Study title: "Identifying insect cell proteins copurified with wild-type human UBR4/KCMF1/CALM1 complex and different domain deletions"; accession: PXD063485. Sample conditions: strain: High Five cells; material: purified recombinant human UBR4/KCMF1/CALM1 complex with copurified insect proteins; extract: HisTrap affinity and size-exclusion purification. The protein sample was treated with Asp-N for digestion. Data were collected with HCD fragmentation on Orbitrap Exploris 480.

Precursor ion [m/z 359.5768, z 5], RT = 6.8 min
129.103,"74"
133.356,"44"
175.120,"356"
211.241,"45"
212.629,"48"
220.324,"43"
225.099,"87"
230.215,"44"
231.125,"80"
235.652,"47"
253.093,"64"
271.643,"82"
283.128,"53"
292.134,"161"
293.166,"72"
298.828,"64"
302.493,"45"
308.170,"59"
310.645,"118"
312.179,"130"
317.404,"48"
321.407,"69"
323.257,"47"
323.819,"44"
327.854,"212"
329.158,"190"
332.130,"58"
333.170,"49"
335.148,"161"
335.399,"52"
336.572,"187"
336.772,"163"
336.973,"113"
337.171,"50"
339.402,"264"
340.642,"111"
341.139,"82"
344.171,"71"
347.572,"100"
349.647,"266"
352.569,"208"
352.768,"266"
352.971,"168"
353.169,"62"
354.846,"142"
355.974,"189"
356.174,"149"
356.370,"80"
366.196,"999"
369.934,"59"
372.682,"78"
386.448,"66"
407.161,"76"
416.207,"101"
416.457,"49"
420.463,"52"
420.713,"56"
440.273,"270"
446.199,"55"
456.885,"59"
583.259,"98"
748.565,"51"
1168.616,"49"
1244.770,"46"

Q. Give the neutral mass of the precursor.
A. 1792.848 Da, found by subtracting 1.00728 from the m/z and multiplying the difference by 5.

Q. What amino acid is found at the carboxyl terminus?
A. Residue: arginine (R).

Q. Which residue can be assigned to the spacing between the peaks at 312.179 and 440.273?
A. gap=128.094; residue=lysine (K); residue mass=128.095

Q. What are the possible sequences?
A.
1. DHRSSDDRRNDKHR	almost certain

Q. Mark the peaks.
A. 366.196 = y8^3; 175.120 = y1; 440.273 = y3; 349.647 = b6^2; 327.854 = y7^3; 355.974 = prec-H2O^5; 336.572 = y13^5; 336.772 = y13^5 iso1; 292.134 = b5^2; 356.174 = prec-NH3^5; 312.179 = y2; 336.973 = y13^5 iso2; 340.642 = b6-H2O^2; 583.259 = b5; 225.099 = a2; 407.161 = b7^2; 253.093 = b2; 446.199 = RSSD internal; 283.128 = b5-H2O^2; 337.171 = y13^5 iso3